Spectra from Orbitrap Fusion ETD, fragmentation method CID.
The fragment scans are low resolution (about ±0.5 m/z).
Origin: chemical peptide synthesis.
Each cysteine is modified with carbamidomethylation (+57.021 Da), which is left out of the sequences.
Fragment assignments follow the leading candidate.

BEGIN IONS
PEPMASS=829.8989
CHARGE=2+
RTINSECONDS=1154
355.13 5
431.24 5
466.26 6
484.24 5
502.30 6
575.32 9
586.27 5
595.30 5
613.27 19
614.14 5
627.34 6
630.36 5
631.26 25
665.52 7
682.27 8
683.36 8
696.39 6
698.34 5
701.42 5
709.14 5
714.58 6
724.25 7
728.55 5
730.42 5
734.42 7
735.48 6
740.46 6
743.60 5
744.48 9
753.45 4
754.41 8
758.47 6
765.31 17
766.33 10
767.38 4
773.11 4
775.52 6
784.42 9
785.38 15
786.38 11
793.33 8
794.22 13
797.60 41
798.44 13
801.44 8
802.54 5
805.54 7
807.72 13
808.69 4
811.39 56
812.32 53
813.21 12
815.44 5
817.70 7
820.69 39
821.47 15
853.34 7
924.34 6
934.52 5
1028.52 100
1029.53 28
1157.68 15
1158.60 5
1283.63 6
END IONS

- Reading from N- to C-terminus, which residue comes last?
  Lysine (K).

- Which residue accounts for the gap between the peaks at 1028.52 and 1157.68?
  Spacing 129.16 -> glutamate (E), residue mass 129.04.

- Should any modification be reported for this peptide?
  Nope.

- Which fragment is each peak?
  y8(2+) at 466.26, y9 at 1028.52, y10 at 1157.68, b4 at 431.24, b5 at 502.30, b6 at 631.26, b8 at 785.38, b12 at 1283.63, b5-H2O at 484.24, b6-H2O at 613.27, p-H2O(2+) at 820.69, b6-H2O iso1 at 614.14, y9 iso1 at 1029.53, y10 iso1 at 1158.60

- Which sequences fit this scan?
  {"TEEAAEPGEQLQTQK": "99%"}

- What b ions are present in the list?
  b4, b5, b6, b8 and b12.